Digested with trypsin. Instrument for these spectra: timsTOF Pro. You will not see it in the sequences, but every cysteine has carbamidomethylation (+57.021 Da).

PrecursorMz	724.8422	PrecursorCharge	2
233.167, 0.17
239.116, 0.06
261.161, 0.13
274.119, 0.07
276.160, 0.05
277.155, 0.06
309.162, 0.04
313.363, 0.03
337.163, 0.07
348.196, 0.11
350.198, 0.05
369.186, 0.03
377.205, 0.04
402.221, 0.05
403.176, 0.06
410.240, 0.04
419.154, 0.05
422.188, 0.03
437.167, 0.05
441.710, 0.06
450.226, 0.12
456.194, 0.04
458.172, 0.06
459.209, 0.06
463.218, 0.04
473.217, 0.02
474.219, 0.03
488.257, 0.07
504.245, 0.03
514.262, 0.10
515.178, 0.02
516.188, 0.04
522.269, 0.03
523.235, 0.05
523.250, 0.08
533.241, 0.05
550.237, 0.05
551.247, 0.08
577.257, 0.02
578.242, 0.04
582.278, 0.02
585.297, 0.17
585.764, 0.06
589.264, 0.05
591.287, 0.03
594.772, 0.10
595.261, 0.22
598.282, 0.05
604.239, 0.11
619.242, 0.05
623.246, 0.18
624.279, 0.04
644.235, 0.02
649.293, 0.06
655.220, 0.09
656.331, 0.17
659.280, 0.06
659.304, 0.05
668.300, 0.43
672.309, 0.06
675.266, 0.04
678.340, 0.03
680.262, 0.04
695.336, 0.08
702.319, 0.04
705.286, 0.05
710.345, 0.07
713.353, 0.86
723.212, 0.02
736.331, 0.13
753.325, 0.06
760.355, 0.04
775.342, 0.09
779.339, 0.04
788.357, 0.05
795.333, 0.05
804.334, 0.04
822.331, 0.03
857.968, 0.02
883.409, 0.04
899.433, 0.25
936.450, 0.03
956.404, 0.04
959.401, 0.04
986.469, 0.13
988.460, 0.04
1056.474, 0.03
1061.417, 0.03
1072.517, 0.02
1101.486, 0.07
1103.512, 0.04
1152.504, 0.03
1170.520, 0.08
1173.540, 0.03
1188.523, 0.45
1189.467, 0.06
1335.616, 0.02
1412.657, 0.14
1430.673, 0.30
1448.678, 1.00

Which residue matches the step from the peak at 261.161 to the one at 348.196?
They sit 87.035 apart, and that matches serine (S) (residue mass 87.032).

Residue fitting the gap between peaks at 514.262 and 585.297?
The observed gap, 71.035, agrees with the residue mass of alanine (A), 71.037.

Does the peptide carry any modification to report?
Modifications to report: none.

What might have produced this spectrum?
IFSDSWGAAHTEK
Probability: 99%
Could also be: n/a

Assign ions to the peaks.
276.160 y2 +EK; 377.205 y3 +T; 514.262 y4 +H; 585.297 y5 +A; 656.331 y6 +A; 713.353 y7 +G; 899.433 y8 +W; 450.226 y8²⁺; 986.469 y9 +S; 1101.486 y10 +D; 551.247 y10²⁺; 1188.523 y11 +S; 594.772 y11²⁺; 1335.616 y12 +F; 668.300 y12²⁺; 261.161 b2 +IF; 348.196 b3 +S; 463.218 b4 +D; 736.331 b6 +SW; 1173.540 b11; 695.336 y7-H2O; 441.710 y8-NH3²⁺; 1170.520 y11-H2O; 585.764 y11-H2O²⁺; 659.304 y12-H2O²⁺; 775.342 b7-H2O; 233.167 a2; 1448.678 precursor; 239.116 int HT; 274.119 int SW; 337.163 int GAAH; 437.167 int FSDS

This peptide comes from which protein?
Peptidase C39-like domain-containing protein (Amuc_0690, B2UPZ2), residues 393 to 405.